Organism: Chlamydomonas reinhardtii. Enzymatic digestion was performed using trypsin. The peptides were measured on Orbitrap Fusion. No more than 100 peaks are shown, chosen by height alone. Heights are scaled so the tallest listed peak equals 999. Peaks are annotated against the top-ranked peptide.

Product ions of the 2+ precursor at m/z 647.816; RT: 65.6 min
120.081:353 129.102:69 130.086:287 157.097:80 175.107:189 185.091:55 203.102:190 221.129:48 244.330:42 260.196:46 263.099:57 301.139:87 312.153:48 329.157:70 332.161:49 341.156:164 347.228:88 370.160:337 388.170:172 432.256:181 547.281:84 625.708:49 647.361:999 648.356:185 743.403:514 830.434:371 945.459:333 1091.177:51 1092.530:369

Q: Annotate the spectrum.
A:
743.40: y7
830.43: y8
1092.53: y10
120.08: immonium F
945.46: y9
203.10: b2
175.11: a2
432.26: y4
547.28: y5
157.10: internal GV
129.10: internal GV-CO
263.10: internal FD
185.09: b2-H2O
332.16: b3-H2O
312.15: internal PVD

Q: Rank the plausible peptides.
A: {"TTFDSPVDTGVR": 0.99}

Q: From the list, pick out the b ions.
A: b2.

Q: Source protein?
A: Uncharacterized protein (CHLRE_02g113950v5, A0A2K3E364), residues 130 to 141.

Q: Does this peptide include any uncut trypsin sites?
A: Zero.

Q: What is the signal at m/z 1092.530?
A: m/z 1092.530: y10, the last 10 residues (FDSPVDTGVR), charge 1+.